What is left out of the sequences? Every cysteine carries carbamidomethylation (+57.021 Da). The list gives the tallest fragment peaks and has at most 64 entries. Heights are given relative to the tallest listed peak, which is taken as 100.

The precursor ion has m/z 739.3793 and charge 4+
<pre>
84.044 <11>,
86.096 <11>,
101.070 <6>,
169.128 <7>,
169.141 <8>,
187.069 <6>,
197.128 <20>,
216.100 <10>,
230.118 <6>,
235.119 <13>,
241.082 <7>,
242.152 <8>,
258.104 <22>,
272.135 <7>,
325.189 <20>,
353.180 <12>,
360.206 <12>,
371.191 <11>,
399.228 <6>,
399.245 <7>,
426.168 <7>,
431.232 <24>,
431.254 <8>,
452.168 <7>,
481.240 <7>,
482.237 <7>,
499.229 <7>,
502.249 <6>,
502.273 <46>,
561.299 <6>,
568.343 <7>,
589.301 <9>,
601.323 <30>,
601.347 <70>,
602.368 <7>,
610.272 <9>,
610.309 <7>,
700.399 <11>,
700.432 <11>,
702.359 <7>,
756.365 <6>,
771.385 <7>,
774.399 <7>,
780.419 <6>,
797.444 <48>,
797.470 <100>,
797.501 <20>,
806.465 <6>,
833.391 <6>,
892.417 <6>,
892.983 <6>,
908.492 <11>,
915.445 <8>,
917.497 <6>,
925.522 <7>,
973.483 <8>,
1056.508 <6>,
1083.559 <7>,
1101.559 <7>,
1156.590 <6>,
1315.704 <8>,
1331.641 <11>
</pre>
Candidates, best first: {"EGALQEGATAQGQPHSGPLLSQPVVAAAGGR": "90%"}
Formula: C125H204N40O43; Theoretical neutral mass: 2953.5006 Da; Explained intensity: 60%; Species: Homo sapiens; Precursor neutral mass: 2953.488 Da; Residues the ladder does not order: E1-G2, Q5-A8, T9-Q11, G12-L19, L20-S21, A28-R31
Ions assigned: E-H2O immonium (84.044), L/I immonium (86.096), Q immonium (101.070), b2 (187.069), int(PV) (197.128), int(SQ) (216.100), int(PH) (235.119), int(LQ) (242.152), b3 (258.104), y3-NH3 (272.135), int(QPV) (325.189), b4-H2O (353.180), y4 (360.206), b4 (371.191), y9++ (399.228), y5 (431.232), b5-H2O (481.240), y6 (502.273), y7 (601.347), b6-H2O (610.272), y8 (700.399), b8 (756.365), y9 (797.470), y10-NH3 (908.492), b19++ (915.445), y10 (925.522), b11 (1056.508)

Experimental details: The sample was obtained from Homo sapiens. Conditions of this sample: material: induced pluripotent stem cells; strain: 32R1-P32. Proteolysis was carried out with trypsin. Instrument: TripleTOF 5600.